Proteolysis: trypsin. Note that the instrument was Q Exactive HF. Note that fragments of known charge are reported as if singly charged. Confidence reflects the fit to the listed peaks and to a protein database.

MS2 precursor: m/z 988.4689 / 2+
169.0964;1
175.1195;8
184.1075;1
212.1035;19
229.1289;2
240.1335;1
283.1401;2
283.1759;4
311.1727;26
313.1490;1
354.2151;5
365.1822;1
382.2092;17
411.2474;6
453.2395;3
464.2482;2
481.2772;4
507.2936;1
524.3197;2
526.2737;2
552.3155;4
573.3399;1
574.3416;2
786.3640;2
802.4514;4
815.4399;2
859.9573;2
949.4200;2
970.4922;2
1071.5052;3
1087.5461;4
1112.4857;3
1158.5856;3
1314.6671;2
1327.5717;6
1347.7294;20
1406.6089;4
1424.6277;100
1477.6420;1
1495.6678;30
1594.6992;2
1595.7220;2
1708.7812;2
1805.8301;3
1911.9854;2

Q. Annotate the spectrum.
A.
- 175.12: y1 +R
- 411.25: y3 +VH
- 526.27: y4 +D
- 786.36: y6 +ME
- 949.42: y7 +Y
- 1112.49: y8 +Y
- 1327.57: y11 +GGT
- 1424.63: y12 +P
- 1495.67: y13 +A
- 1708.78: y15 +NV
- 1805.83: y16 +P
- 382.21: b4
- 481.28: b5 +V
- 552.32: b6 +A
- 1406.61: y12-H2O
- 365.18: b4-NH3
- 464.25: b5-NH3
- 354.22: a4
- 524.32: a6
- 169.10: AP internal
- 184.11: PN-CO internal
- 212.10: PN internal
- 283.14: APN internal
- 311.17: PNV internal
- 313.15: PGGT internal

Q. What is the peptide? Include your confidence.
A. VAPNVAPGGTYYMEDVHR
Probability: 99%
Competing matches: -

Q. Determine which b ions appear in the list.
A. b4, b5 and b6.